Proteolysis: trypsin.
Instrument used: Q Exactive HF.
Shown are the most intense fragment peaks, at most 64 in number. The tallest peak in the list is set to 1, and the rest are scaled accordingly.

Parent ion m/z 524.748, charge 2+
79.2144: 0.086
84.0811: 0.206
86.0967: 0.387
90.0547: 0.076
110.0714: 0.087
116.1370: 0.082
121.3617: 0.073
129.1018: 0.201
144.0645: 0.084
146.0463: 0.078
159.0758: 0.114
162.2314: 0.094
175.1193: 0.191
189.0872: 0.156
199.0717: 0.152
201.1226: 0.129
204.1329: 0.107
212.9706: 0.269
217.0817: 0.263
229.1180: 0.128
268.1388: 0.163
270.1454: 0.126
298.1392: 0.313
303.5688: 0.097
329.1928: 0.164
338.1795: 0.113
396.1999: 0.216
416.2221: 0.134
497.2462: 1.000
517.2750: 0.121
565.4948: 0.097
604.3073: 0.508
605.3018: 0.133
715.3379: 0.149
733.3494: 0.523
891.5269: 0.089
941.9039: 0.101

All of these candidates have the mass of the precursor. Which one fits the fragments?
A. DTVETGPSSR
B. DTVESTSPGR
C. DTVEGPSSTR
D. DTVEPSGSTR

B, namely DTVESTSPGR. Looking at matched b and y ions, we get 4 for A, 7 for B, 4 for C and 4 for D.

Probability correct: 99%
Labelled peaks:
- 175.1193: y1
- 329.1928: y3
- 416.2221: y4
- 517.2750: y5
- 604.3073: y6
- 733.3494: y7
- 217.0817: b2
- 715.3379: y7-H2O
- 199.0717: b2-H2O
- 298.1392: b3-H2O
- 189.0872: a2